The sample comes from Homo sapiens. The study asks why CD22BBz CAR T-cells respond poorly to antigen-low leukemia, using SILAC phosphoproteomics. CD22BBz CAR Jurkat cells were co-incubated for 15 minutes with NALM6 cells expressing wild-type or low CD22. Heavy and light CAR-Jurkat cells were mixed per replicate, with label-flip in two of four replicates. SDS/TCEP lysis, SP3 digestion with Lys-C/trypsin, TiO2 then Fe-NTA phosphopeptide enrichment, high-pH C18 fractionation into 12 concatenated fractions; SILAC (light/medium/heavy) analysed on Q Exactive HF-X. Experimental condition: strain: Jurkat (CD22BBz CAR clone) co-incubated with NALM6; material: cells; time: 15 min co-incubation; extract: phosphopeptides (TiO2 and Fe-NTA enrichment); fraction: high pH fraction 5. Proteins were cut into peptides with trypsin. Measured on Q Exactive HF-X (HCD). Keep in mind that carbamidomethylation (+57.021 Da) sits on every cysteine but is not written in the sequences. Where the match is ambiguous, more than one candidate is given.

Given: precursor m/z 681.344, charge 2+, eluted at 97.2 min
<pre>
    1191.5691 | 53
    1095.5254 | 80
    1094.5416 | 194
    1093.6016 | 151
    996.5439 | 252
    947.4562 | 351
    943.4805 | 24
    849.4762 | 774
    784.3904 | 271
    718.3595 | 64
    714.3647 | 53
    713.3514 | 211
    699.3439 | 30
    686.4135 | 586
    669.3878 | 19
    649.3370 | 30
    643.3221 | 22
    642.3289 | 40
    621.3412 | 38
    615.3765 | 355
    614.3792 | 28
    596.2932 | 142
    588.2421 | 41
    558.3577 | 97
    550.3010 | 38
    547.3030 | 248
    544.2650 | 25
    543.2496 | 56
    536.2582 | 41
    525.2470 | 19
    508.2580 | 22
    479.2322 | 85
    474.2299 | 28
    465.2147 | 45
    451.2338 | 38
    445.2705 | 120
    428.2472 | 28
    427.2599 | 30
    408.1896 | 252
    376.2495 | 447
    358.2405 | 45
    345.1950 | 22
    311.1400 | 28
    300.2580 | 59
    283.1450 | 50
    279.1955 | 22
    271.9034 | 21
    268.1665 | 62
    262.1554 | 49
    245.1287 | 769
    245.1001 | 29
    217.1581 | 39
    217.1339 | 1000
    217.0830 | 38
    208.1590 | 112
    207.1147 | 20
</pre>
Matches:
1. GLPFYAGLS[Phospho]PAGK[Label:2H(4)] (confident)
Calculated mass: 1360.6730 Da
Explained intensity: 88%
Bond coverage: 9 of 12
Protein: MAX gene-associated protein (MGA, Q8IWI9)
Taxon: Homo sapiens
Ion assignments: 208.1590 y2, 217.1339 internal PF-28, 245.1287 internal PF, 268.1665 b3, 279.1955 y3, 283.1450 internal FY-28, 311.1400 internal FY, 358.2405 y4-18, 376.2495 y4, 408.1896 internal PFY, 445.2705 y5-98, 474.2299 y9(2+), 479.2322 internal PFYA, 525.2470 y5-18, 543.2496 y5, 547.3030 y11-98(2+), 558.3577 y6-98, 596.2932 y11(2+), 615.3765 y7-98, 621.3412 a6, 649.3370 b6, 686.4135 y8-98, 713.3514 y7, 784.3904 y8, 849.4762 y9-98, 947.4562 y9, 996.5439 y10-98, 1093.6016 y11-98, 1094.5416 y10, 1191.5691 y11